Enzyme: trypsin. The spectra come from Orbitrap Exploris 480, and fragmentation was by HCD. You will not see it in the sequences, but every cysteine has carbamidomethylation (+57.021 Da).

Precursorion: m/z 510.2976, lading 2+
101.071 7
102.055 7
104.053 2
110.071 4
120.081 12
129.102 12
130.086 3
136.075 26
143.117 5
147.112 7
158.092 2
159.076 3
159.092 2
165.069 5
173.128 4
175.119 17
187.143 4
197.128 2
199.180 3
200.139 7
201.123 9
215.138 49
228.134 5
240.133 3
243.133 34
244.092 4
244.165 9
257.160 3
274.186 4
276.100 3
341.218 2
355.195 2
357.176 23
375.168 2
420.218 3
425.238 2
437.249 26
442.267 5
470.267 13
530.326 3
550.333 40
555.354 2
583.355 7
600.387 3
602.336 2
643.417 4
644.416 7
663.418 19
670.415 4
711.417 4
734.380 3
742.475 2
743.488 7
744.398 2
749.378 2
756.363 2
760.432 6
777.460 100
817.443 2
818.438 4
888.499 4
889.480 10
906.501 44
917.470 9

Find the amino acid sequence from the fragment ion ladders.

The precursor appears at m/z 510.2976 with charge 2+; its neutral mass is 1018.581 Da.

y fragments, read from the C-terminus, starting with one water and one proton (19.018):
y1 175.119: +156.101 = R
y2 274.186: +99.067 = V
y3 437.249: +163.063 = Y
y4 550.333: +113.084 = L/I
y5 663.418: +113.085 = L/I
y6 777.460: +114.042 = N
y7 906.501: +129.041 = E
Last y ion to MH+: 113.09 = L/I

b series (read from the N-terminus; start 1.007, a proton):
b2 243.133: +242.126 = possibly E + L/I, or K + N (order not shown)
b3 357.176: +114.043 = N

The spectrum matches IENLIYVR, whose calculated mass is 1018.581 Da. Telling L from I takes more than these masses.

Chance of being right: 99%
Ion assignments:
  102.055 E immonium
  136.075 Y immonium
  158.092 y1-NH3+
  175.119 y1+
  200.139 internal NL-CO
  215.138 a2+
  228.134 internal NL
  243.133 b2+
  244.092 internal EN
  257.160 y2-NH3+
  274.186 y2+
  341.218 internal NLI
  357.176 b3+
  437.249 y3+
  550.333 y4+
  663.418 y5+
  760.432 y6-NH3+
  777.460 y6+
  888.499 y7-H2O+
  889.480 y7-NH3+
  906.501 y7+
Likely interfering peptide: RAEILQM[Oxidation]ALLEPK/3 at m/z 509.96, with y1+ 147.112, y2+ 244.165, b5+ 583.355, y6+ 670.415, b6+ 711.417, y7+ 817.443